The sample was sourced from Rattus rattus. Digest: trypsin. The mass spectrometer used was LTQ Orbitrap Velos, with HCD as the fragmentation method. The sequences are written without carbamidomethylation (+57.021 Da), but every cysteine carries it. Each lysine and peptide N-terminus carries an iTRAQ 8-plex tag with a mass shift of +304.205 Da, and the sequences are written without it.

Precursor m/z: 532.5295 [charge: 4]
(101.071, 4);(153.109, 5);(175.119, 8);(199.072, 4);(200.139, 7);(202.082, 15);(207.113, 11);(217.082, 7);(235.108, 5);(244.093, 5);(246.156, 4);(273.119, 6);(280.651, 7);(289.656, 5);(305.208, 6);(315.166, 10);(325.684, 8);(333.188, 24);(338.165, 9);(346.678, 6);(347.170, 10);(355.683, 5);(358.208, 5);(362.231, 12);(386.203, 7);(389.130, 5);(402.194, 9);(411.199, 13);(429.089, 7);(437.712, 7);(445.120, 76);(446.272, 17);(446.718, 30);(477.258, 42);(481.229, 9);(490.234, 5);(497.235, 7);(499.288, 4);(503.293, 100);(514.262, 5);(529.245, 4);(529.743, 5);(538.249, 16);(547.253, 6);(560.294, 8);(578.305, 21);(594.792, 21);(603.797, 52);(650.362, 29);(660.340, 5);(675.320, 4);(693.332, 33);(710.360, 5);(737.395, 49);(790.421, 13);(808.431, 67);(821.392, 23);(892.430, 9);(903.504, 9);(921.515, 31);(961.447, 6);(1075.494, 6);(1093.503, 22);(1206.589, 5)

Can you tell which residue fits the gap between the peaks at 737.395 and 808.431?
Gap of 71.036 observed, consistent with residue mass 71.037 for alanine (A).

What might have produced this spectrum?
GDTDQASNILASFGLSAR
Match probability: 99%

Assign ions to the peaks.
175.119 is y1 | 246.156 is y2 | 333.188 is y3 | 446.272 is y4 | 503.293 is y5 | 650.362 is y6 | 325.684 is y6++ | 737.395 is y7 | 808.431 is y8 | 921.515 is y9 | 362.231 is b1 | 477.258 is b2 | 578.305 is b3 | 693.332 is b4 | 821.392 is b5 | 892.430 is b6 | 1093.503 is b8 | 1206.589 is b9 | 790.421 is y8-H2O | 903.504 is y9-H2O | 560.294 is b3-H2O | 675.320 is b4-H2O | 961.447 is b7-H2O | 1075.494 is b8-H2O | 199.072 is DT-H2O internal | 202.082 is SN internal | 207.113 is SF-CO internal | 217.082 is DT internal | 235.108 is SF internal | 244.093 is DQ internal | 273.119 is ASN internal | 315.166 is SNI internal | 386.203 is ASNI internal | 101.071 is immonium Q | 305.208 is whole tag